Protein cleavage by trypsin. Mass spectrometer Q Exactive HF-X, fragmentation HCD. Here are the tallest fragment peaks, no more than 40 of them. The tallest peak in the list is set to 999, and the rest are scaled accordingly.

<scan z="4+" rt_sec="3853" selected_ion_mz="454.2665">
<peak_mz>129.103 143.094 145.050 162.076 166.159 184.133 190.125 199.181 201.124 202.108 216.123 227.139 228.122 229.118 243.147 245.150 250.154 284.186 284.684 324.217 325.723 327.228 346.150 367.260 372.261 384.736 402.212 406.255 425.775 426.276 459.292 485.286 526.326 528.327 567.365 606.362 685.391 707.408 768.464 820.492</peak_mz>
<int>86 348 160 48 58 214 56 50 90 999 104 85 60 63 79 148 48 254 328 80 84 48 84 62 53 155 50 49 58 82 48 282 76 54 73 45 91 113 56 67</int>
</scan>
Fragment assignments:
  372.261 y3
  459.292 y4
  606.362 y5
  707.408 y6
  820.492 y7
  129.103 y1-18
Rank 1: GKPVAEAIDLLTFSPKK 0.90
Mods: none
Chemical formula: C84H140N20O24
Calculated monoisotopic mass: 1813.0349 Da
Intensity explained: 8%
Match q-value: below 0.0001
Order taken from the database: G1-L10, P15-K17